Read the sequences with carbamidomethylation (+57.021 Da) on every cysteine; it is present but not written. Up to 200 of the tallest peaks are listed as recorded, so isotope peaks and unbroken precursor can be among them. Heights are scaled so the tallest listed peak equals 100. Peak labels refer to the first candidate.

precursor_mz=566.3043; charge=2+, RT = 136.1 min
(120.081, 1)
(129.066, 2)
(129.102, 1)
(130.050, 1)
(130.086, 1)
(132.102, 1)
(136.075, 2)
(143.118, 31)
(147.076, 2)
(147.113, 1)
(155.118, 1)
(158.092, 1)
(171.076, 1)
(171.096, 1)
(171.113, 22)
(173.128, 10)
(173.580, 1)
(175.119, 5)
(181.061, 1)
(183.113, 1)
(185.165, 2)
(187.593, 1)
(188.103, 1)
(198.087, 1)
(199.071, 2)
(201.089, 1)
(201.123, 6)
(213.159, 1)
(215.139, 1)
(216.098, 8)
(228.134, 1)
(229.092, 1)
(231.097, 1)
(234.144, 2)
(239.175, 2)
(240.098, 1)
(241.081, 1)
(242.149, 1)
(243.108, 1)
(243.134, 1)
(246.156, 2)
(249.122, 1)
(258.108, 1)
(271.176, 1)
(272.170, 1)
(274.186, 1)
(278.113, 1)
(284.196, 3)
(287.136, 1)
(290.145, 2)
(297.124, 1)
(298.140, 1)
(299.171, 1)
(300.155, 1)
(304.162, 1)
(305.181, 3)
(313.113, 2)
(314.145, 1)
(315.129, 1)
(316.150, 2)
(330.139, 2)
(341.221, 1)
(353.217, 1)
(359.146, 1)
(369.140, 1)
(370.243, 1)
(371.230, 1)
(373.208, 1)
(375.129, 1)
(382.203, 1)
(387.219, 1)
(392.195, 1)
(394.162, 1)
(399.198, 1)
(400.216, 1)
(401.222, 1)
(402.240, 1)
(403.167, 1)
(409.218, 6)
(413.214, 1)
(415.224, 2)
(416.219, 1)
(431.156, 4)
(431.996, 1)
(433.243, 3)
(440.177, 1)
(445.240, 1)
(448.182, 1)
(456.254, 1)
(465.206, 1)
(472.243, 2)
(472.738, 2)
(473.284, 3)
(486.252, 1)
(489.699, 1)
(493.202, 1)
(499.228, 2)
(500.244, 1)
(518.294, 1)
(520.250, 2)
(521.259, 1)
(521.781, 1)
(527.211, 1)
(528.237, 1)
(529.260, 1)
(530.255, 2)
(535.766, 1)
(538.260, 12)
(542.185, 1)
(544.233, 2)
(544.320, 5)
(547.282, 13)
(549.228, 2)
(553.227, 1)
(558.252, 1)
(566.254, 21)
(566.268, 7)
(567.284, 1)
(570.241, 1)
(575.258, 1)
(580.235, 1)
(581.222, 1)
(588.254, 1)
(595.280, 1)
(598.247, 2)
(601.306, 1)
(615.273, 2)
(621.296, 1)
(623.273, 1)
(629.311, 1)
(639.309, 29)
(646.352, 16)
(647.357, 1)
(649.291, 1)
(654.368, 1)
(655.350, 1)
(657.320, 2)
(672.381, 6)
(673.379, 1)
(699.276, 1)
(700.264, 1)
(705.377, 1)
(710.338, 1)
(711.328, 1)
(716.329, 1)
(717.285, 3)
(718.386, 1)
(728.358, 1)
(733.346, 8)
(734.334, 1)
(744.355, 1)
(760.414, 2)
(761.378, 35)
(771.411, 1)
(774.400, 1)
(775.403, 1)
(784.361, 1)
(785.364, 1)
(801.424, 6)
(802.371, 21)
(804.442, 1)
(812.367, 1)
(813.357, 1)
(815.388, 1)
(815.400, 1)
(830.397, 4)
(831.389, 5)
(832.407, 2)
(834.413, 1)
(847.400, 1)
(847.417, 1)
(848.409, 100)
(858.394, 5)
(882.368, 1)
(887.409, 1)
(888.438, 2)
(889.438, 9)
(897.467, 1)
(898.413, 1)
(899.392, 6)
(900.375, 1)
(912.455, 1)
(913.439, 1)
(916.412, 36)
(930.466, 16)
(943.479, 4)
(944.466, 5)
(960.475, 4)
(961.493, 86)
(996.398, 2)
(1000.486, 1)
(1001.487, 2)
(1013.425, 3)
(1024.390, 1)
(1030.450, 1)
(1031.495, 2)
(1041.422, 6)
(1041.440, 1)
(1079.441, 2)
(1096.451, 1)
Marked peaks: {"848.41": "y8", "961.49": "y9", "761.38": "y7", "143.12": "a2", "171.11": "b2", "646.35": "y6", "547.28": "y5", "173.13": "internal-LS-CO", "201.12": "internal-LS", "944.47": "y9-NH3", "831.39": "y8-NH3", "830.40": "y8-H2O", "943.48": "y9-H2O", "305.18": "y3", "284.20": "b3", "433.24": "y4", "234.14": "y2", "530.26": "y5-NH3", "472.74": "y9-NH3²⁺", "316.15": "internal-LSD", "185.17": "internal-VL-CO", "472.24": "y9-H2O²⁺", "243.11": "internal-NQ", "371.23": "b4", "298.14": "internal-LSD-H2O", "647.36": "y6+i", "744.36": "y7-NH3", "129.10": "y1-H2O", "314.15": "internal-NQA", "213.16": "internal-VL", "147.11": "y1", "521.78": "y10-H2O²⁺", "486.25": "b5", "183.11": "internal-LS-H2O", "353.22": "b4-H2O", "413.21": "internal-VNQA", "130.09": "y1-NH3", "287.14": "internal-QAS"}
Leading candidate: AVLSDVNQASK
Certainty: 99%
Elemental formula: C47H82N14O18; Calculated mass: 1130.5932 Da; Precursor error: +0.8 ppm; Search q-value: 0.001; Protein match: Phosphoribosylformylglycinamidine synthase subunit PurL (purL, A0A0V8RYE0); Protein's organism: Schaalia odontolytica; Residues whose order the peaks leave open: A1-V2

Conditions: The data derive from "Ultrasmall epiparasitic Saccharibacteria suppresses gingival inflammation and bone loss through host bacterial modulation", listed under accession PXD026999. Sample organism: Schaalia odontolytica. Experimental condition: material: cell wall; medium: brain heart infusion (BHI) broth; time: 24 h growth; extract: mutanolysin-released cell wall proteins. Proteolysis: trypsin. The mass spectrometer was Orbitrap Fusion.